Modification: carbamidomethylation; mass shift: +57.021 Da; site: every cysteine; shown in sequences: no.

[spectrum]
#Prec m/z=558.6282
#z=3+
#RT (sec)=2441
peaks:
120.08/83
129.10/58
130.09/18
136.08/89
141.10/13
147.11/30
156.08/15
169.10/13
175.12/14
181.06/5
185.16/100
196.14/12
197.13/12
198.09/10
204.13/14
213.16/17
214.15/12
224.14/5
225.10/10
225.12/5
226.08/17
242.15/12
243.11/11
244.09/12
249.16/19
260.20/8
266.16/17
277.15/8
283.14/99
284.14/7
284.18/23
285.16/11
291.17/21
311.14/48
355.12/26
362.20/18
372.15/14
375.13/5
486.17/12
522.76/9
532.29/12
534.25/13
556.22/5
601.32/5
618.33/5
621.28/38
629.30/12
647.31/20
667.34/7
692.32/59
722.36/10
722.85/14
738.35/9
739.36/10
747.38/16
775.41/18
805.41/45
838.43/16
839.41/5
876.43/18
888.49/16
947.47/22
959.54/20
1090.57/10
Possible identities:
1) VIQNEMALKDTFHK (0.99)
Elemental formula: C74H120N20O22S; Mass error: +1.2 ppm; Bonds covered: 10 of 13; Protein's organism: Dreissena polymorpha; Order not fixed by the main ion series: V1-I2, N4-E5, T11-F12
Peaks accounted for: 120.08 is immonium F, 129.10 is y1-H2O, 130.09 is y1-NH3, 147.11 is y1, 185.16 is a2, 213.16 is b2, 266.16 is y2-H2O, 284.18 is y2, 372.15 is internal QNE, 375.13 is internal NEM, 532.29 is y4, 629.30 is y5-H2O, 647.31 is y5, 667.34 is y11(2+), 722.36 is y12-H2O(2+), 722.85 is y12-NH3(2+), 775.41 is y6, 888.49 is y7, 959.54 is y8, 1090.57 is y9
Another precursor seems to contribute: FYIASGDASGK/2 at m/z 558.27, with 204.13 is y2, 291.17 is y3, 311.14 is b2, 362.20 is y4, 534.25 is y6, 621.28 is y7, 692.32 is y8, 805.41 is y9

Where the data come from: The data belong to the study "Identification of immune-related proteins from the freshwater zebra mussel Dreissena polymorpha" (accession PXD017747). The biological material was derived from Dreissena polymorpha. The peptides come from proteins digested with trypsin. Data were collected on Q Exactive HF.